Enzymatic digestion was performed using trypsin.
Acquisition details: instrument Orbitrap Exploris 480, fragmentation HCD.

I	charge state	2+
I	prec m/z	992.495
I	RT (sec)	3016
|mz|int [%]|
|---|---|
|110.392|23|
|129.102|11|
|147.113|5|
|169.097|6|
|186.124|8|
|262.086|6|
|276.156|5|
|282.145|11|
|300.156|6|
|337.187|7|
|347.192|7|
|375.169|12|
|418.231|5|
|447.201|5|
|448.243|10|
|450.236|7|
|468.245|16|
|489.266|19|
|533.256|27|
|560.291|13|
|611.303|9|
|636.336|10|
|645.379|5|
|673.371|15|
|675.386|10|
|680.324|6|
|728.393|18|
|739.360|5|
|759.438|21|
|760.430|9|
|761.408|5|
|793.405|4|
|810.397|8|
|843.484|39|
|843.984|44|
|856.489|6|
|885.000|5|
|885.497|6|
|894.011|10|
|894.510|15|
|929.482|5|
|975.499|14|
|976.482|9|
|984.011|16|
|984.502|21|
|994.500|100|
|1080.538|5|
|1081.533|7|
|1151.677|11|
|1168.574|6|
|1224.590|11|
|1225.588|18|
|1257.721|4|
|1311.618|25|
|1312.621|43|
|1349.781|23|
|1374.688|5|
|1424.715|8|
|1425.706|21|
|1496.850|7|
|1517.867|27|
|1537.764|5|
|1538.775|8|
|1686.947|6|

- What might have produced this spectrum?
  GKTC(+57.02)LISGSGNVAQYTAEK (prob. 99%)

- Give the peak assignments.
  y1 = 147.11, y2 = 276.16, y3 = 347.19, y4 = 448.24, y5 = 611.30, y6 = 739.36, y7 = 810.40, y10 = 1080.54, y12 = 1224.59, y13 = 1311.62, y14 = 1424.72, y15 = 1537.76, b2 = 186.12, b4 = 447.20, b5 = 560.29, b6 = 673.37, y1-H2O = 129.10, b2-NH3 = 169.10, a6 = 645.38, y15 13C = 1538.78